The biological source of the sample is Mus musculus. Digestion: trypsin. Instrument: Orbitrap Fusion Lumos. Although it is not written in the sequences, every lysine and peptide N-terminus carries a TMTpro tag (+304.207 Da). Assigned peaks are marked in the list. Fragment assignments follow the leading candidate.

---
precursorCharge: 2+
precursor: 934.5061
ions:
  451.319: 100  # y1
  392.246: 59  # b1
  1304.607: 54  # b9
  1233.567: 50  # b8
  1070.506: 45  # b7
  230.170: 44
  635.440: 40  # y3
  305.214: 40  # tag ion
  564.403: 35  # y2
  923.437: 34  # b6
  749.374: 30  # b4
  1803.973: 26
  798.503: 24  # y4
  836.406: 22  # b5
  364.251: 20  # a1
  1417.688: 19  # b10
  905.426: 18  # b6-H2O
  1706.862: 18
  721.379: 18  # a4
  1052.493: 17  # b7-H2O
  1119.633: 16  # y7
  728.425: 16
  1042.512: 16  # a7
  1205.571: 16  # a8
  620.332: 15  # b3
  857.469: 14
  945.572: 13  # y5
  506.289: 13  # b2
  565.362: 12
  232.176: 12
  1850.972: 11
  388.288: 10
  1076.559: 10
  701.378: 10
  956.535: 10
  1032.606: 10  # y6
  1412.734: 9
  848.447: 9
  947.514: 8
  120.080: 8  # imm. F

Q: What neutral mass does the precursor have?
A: 1866.998 Da, from (m/z − 1.00728) × 2.

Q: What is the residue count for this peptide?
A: 11 residues in total.

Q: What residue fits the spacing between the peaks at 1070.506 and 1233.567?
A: Peak-to-peak difference 163.061; matches tyrosine (Y), residue mass 163.063.

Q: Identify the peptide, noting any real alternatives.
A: SNNESSFYAIK, probability 99%

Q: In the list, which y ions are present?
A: y1, y2, y3, y4, y5, y6 and y7.

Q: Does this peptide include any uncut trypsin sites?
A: No, none.